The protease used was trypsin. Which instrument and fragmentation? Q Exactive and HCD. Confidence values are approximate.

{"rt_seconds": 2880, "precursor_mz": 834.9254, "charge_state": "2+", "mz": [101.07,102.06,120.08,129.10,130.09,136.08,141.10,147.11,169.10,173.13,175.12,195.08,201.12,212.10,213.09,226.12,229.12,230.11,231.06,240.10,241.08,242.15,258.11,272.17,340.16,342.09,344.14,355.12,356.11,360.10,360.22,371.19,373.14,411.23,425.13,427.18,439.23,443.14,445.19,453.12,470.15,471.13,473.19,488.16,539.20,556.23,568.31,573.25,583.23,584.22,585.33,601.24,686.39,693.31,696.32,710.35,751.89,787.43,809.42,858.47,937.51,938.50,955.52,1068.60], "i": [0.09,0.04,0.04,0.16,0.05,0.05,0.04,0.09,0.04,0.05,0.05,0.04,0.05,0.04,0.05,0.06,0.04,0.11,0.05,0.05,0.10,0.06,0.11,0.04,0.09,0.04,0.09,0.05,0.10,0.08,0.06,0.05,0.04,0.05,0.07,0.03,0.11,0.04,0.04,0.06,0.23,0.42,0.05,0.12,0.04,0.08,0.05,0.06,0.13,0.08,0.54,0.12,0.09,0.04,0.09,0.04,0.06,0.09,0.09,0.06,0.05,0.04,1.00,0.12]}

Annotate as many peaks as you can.
y1+ = 147.11, y3+ = 360.22, y5+ = 585.33, y6+ = 686.39, y7+ = 787.43, y8+ = 858.47, y9+ = 955.52, y10+ = 1068.60, b2+ = 258.11, b3+ = 373.14, b4+ = 488.16, b5+ = 601.24, y1-H2O+ = 129.10, y1-NH3+ = 130.09, y9-H2O+ = 937.51, b2-H2O+ = 240.10, b2-NH3+ = 241.08, b3-H2O+ = 355.12, b3-NH3+ = 356.11, b4-H2O+ = 470.15, b4-NH3+ = 471.13, b5-H2O+ = 583.23, b5-NH3+ = 584.22, b6-H2O+ = 696.32, a1+ = 101.07, a2+ = 230.11, a5+ = 573.25, PA-CO internal = 141.10, PA internal = 169.10, DL-CO internal = 201.12, PQ internal = 226.12, DL internal = 229.12, DD internal = 231.06, PQN internal = 340.16, EDD-H2O internal = 342.09, DDL internal = 344.14, EDD internal = 360.10, PATT internal = 371.19, PQNV internal = 439.23, EDDL internal = 473.19, imm E = 102.06

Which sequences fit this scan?
QEDDLLPATTPQNVK (confidence 0.99)

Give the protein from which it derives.
Uncharacterized protein, isoform A (Dmel\CG7692, Q9VVF8), residues 547 to 561 (other genes whose proteins hold it: 1).

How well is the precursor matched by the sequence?
From the calculated m/z, 834.9256, an error of -0.2 ppm follows.